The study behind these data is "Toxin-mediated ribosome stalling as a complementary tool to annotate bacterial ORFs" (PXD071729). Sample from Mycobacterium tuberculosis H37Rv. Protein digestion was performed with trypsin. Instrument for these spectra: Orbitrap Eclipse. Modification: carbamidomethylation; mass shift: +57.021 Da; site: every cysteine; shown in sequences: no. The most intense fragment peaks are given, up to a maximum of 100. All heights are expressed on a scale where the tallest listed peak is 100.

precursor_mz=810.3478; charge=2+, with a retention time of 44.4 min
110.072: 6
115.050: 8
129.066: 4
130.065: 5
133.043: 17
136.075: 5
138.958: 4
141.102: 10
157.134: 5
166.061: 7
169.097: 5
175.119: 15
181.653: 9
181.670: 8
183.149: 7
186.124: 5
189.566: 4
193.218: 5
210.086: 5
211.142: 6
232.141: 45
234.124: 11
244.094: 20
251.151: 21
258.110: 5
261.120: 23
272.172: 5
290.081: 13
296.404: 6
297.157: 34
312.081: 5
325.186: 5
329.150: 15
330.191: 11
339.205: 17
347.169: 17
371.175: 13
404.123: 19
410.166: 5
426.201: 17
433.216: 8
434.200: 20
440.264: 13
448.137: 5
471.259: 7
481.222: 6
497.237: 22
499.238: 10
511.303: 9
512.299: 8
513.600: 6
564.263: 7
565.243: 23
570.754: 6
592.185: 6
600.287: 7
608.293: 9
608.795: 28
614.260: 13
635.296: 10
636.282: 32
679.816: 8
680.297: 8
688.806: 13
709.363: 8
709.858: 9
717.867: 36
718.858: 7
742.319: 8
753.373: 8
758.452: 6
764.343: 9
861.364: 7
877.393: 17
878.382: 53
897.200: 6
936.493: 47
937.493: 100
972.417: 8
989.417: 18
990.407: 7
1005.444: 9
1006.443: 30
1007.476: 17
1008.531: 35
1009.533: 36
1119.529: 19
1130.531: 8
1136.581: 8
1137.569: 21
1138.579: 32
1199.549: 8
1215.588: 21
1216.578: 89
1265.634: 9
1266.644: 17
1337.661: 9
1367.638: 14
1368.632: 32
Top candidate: GGECPLQNQAMSN[Deamidated]GR (0.99)
Molecular formula: C62H102N22O25S2; Theoretical neutral mass: 1618.6828 Da; Precursor mass error: -1.1 ppm; Share of listed intensity explained: 38%; Backbone bonds with an ion: 13 of 14; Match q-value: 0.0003; Source protein: NADH-quinone oxidoreductase subunit G (nuoG, P9WIV9); Location: 121-135; Observed mass: 1618.681 Da
Annotation: y1 = 175.12; y2 = 232.14; y3 = 347.17; y4 = 434.20; y5 = 565.24; y6 = 636.28; y7 = 764.34; y8 = 878.38; y9 = 1006.44; y10 = 1119.53; y11 = 1216.58; y11 2+ = 608.80; y12 2+ = 688.81; b2 = 115.05; b3 = 244.09; b4 = 404.12; b6 = 614.26; b7 = 742.32; y8-NH3 = 861.36; y9-NH3 = 989.42; y11-NH3 = 1199.55; y11-NH3 2+ = 600.29; y12-NH3 2+ = 680.30; internal PLQ = 339.21; internal CPL = 371.18; internal CPLQ = 499.24; immonium C(cam) = 133.04